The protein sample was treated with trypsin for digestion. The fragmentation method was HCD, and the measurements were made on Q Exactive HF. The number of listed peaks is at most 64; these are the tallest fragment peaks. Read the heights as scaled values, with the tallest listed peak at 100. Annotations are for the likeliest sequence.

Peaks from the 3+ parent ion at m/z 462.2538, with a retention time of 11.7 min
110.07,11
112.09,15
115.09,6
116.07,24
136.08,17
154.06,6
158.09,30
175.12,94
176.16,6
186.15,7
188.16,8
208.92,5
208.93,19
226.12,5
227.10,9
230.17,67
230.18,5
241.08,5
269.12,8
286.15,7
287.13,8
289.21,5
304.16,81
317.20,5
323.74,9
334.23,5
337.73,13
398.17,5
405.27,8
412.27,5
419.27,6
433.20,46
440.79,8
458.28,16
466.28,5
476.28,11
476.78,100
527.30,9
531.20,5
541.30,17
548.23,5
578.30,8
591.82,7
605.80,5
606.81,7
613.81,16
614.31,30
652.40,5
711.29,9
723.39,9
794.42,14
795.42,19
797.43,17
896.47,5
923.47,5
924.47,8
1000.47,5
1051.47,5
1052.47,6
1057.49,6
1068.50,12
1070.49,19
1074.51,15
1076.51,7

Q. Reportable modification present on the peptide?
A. Yes, the following: a TMT 6/10/11-plex tag on the N-terminus and a TMT 6/10/11-plex tag on K2.

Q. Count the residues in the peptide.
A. Residues: 7.

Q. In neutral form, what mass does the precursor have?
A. The value is 1383.740 Da, the product of (m/z − 1.00728) and 3.

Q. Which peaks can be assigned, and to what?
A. 112.09 -> R-NH3 immonium | 136.08 -> Y immonium | 158.09 -> y1-NH3 | 175.12 -> y1 | 230.17 -> whole tag | 286.15 -> y2-H2O | 287.13 -> y2-NH3 | 289.21 -> a1 | 304.16 -> y2 | 317.20 -> b1 | 337.73 -> b2++ | 419.27 -> b3++ | 433.20 -> y3 | 476.78 -> b4++ | 531.20 -> y4-NH3 | 541.30 -> b5++ | 548.23 -> y4 | 711.29 -> y5

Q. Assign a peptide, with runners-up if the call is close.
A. (+229.16)-SK(+229.16)YDEER
Probability: 0.99
Other contenders: none found

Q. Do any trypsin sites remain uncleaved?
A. 1, on the C-terminal side of K2.

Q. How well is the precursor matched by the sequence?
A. By calculation the m/z is 462.2539, which means an error of -0.3 ppm.

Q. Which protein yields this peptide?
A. UDP-glucose:glycoprotein glucosyltransferase 2 (UGGT2, Q9NYU1), residues 597 to 603 (not unique: other genes encoding it, 1).

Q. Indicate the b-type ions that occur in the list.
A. b1, b2, b3, b4 and b5.